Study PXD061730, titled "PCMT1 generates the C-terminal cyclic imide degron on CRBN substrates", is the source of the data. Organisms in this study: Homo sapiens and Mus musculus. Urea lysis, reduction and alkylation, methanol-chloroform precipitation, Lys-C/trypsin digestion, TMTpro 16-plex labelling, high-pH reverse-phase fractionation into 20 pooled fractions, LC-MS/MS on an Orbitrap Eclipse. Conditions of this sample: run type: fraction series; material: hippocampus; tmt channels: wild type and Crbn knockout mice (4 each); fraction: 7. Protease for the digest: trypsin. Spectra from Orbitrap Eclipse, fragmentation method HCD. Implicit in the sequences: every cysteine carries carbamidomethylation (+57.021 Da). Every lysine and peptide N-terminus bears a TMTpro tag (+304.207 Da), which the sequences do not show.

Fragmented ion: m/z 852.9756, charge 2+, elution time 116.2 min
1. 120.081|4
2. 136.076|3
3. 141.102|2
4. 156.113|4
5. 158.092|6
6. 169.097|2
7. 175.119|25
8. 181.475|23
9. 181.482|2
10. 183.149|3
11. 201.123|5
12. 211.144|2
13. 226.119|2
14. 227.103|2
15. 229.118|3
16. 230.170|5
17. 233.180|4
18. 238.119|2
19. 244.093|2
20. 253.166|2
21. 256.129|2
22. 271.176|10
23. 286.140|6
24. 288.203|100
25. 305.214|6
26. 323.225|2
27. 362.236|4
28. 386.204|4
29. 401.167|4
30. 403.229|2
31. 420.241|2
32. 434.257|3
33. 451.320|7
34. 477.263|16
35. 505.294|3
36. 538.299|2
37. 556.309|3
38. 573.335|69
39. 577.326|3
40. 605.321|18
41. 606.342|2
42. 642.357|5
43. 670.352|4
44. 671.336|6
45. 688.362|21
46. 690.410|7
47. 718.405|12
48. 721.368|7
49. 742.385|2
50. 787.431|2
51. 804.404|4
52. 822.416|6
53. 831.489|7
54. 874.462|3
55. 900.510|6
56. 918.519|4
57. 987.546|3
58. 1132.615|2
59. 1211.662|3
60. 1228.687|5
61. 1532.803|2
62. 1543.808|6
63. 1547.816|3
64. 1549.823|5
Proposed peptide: GDQILSVN(deam)GIDLR
Estimated probability: 0.99
Modified residues: deamidation on N8
Precursor error: -0.7 ppm
Share of listed intensity explained: 75%
Bond coverage: 11 of 12
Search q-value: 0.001
Precursor neutral mass: 1703.937 Da
Assigned peaks:
mz,ion
175.119,y(1)
288.203,y(2)
403.229,y(3)
573.335,y(5)
688.362,y(6)
787.431,y(7)
874.462,y(8)
987.546,y(9)
1228.687,y(11)
362.236,b(1)
477.263,b(2)
605.321,b(3)
718.405,b(4)
831.489,b(5)
918.519,b(6)
1132.615,b(8)
158.092,y(1)-NH3
271.176,y(2)-NH3
386.204,y(3)-NH3
556.309,y(5)-NH3
670.352,y(6)-H2O
671.336,y(6)-NH3
1211.662,y(11)-NH3
900.510,b(6)-H2O
577.326,a(3)
690.410,a(4)
201.123,internal LS
229.118,internal ID
244.093,internal DQ
286.140,internal N(deam)GI
401.167,internal N(deam)GID
305.214,tag ion